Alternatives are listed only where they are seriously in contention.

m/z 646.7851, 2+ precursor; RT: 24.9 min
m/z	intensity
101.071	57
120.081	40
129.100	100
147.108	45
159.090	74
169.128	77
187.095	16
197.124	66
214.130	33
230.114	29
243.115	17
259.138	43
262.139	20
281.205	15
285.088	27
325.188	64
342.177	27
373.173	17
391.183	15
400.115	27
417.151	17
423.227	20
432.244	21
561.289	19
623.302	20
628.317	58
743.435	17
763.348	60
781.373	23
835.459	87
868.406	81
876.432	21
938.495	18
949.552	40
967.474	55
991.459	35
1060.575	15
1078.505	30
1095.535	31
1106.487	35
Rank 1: WDDISDAVEDK [99%]
Modifications: none
Formula: C55H81N13O23
Calculated monoisotopic mass: 1291.5568 Da
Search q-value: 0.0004
Order not shown by the fragments: S5-D6, A7-V8, D10-K11
Peaks accounted for: {"y2": 262.14, "y3": 391.18, "y5": 561.29, "y7": 763.35, "y8": 876.43, "y9": 991.46, "y10": 1106.49, "y3-H2O": 373.17, "Imm-W": 159.09}

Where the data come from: Proteins were proteolysed with trypsin.